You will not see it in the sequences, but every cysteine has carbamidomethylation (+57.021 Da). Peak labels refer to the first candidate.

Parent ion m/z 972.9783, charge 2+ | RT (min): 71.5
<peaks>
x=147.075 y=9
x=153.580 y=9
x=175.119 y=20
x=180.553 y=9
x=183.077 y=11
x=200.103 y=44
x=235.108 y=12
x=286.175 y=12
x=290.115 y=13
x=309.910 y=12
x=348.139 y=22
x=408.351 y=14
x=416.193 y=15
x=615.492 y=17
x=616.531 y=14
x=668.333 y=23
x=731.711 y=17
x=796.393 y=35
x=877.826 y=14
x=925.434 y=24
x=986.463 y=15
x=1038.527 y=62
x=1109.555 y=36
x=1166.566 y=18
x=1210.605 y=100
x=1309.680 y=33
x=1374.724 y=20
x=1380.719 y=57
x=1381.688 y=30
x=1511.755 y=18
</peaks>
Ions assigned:
y1	175.119
y6	668.333
y7	796.393
y8	925.434
y9	1038.527
y10	1109.555
y11	1210.605
y12	1309.680
y13	1380.719
y14	1511.755
b2	200.103
b2-NH3	183.077
b4-H2O	416.193
internal-FS	235.108
internal-TAL	286.175
internal-SMA	290.115
Peptide candidates:
* AQFSMAVTALEQTSSFAR - 99%
Mods: none
Bonds covered: 11 of 17
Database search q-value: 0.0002
Specificity: one end was not made by the enzyme
Order not fixed by the main ion series: A1-Q2, F3-S4, T13-A17

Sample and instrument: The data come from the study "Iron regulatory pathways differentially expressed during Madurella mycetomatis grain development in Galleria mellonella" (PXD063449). Sampled organism(s): Madurella mycetomatis. Experimental condition: strain: MM55; material: mycelia; treatment: iron limitation; time: 7 days; medium: iron-deplete yeast nitrogen base with glucose and glutamine, pH 6.5; extract: SDS lysate, FASP tryptic digest. Proteins were subjected to digestion with trypsin. Mass spectrometer: Q Exactive. Fragmentation method: HCD.